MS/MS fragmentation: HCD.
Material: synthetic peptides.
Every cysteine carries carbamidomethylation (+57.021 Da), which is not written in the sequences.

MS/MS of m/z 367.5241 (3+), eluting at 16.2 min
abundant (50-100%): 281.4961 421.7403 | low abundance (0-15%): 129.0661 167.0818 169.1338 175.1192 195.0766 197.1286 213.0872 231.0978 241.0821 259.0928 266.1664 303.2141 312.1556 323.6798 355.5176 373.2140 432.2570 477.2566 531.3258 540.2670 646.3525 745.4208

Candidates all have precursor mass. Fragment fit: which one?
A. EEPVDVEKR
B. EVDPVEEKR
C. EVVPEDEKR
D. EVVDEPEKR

Answer: A
Ion types: b and y; matched: 11 for A, 4 for B, 3 for C and 3 for D.

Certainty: secure
Explained peaks:
mz,ion
175.1192,y1
303.2141,y2
432.2570,y3
531.3258,y4
266.1664,y4^2+
646.3525,y5
323.6798,y5^2+
745.4208,y6
373.2140,y6^2+
421.7403,y7^2+
281.4961,y7^3+
259.0928,b2
477.2566,y8-H2O^2+
241.0821,b2-H2O
231.0978,a2
169.1338,PV-CO internal
197.1286,PV internal
312.1556,PVD internal
540.2670,PVDVE internal